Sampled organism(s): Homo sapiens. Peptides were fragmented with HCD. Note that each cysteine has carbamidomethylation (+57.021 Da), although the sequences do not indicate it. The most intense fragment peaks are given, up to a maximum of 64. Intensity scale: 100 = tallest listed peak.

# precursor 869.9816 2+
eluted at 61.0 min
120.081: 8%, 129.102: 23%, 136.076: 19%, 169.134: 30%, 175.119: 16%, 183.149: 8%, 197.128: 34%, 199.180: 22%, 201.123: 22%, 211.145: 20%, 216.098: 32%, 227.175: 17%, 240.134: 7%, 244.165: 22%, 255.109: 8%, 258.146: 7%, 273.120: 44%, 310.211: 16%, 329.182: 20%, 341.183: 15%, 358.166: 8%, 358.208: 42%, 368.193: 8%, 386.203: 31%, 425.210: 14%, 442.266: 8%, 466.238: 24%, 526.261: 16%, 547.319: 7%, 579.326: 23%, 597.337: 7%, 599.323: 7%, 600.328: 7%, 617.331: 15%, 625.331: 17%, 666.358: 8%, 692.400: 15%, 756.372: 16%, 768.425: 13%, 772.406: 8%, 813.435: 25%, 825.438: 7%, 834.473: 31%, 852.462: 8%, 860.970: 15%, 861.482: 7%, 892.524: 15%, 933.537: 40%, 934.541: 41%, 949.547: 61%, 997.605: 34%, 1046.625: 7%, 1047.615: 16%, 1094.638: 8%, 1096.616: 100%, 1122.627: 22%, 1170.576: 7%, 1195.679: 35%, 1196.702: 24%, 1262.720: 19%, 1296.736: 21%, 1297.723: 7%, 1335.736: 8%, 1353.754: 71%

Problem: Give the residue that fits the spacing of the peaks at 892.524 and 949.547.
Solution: Observed difference: 57.023. Matching residue: glycine (G). Residue mass: 57.021.

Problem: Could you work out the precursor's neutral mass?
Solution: The neutral mass is 1737.949 Da, from (m/z − 1.00728) × 2.

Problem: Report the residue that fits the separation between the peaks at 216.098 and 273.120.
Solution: Gap: 57.022 | Match: glycine (G) | Residue mass: 57.021

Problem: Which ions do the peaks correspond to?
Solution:
imm. F	120.08
imm. Y	136.08
y1	175.12
internal-LI-CO	199.18
internal-TV	201.12
b3	216.10
internal-LI	227.18
internal-GTV-H2O	240.13
b4-H2O	255.11
internal-GTV	258.15
b4	273.12
internal-GIGT	329.18
a5	358.21
b5-H2O	368.19
b5	386.20
b6-H2O	425.21
y4	466.24
b7-H2O	526.26
y5	579.33
b8-H2O	625.33
b9-H2O	772.41
p-H2O++	860.97
y8	892.52
y9	949.55
y10	1096.62
y11	1195.68
y12	1296.74
y13-H2O	1335.74
y13	1353.75

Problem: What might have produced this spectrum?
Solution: SGAGIGTVFGSLIIGYAR
How sure: 99%

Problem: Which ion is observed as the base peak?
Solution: Identity of m/z 1096.616: y10 - the last 10 residues (FGSLIIGYAR), charge 1+.

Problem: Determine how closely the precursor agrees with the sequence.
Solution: m/z calculated: 869.9780. Resulting error: +4.2 ppm.

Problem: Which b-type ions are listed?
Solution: b3, b4 and b5.